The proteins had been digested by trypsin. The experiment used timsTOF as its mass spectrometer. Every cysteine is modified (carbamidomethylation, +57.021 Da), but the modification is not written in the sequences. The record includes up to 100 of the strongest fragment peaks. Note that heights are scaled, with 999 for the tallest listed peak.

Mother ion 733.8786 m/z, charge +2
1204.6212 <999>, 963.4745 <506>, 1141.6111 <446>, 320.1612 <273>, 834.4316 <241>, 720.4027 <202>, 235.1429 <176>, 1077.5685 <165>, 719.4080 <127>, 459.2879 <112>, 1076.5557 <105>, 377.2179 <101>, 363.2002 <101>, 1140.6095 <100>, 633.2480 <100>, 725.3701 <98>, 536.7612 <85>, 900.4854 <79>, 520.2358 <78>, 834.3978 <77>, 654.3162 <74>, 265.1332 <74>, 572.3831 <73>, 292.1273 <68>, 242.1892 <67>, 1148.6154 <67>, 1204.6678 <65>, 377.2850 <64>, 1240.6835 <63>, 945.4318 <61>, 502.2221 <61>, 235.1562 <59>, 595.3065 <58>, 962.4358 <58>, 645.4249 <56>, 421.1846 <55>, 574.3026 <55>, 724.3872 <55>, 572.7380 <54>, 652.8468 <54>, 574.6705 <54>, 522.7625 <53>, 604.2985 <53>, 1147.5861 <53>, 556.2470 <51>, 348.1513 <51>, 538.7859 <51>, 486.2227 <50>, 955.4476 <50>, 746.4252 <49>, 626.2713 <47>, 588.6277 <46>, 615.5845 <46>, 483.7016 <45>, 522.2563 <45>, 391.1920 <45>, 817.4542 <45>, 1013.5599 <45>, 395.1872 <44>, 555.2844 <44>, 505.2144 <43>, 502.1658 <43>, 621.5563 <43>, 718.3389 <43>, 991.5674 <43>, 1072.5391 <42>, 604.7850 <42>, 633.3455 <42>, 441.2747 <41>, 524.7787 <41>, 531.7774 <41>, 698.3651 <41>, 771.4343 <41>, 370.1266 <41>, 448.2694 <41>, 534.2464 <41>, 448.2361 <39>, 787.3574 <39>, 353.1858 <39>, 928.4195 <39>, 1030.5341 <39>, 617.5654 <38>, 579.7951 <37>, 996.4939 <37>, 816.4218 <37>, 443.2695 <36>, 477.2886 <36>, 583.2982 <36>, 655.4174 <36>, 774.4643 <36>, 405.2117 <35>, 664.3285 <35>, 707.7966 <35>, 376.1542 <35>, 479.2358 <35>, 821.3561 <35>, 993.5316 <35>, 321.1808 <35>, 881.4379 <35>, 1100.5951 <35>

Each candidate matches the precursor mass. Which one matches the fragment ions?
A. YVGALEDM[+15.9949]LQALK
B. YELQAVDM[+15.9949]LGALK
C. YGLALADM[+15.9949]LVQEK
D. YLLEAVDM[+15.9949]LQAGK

A, which is YVGALEDM[+15.9949]LQALK. Matching b and y ions: 12 for A, 1 for B, 2 for C and 0 for D.

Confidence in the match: 99%
Assignments: a2 at 235.1429 | b3 at 320.1612 | a4 at 363.2002 | internal DM[+15.9949]L at 376.1542 | b4 at 391.1920 | y4 at 459.2879 | y9++ at 538.7859 | y5 at 572.3831 | y10++ at 574.3026 | y6 at 719.4080 | p-NH3++ at 725.3701 | y7-H2O at 816.4218 | y7 at 834.4316 | y8 at 963.4745 | y9 at 1076.5557 | y10 at 1147.5861 | y11 at 1204.6212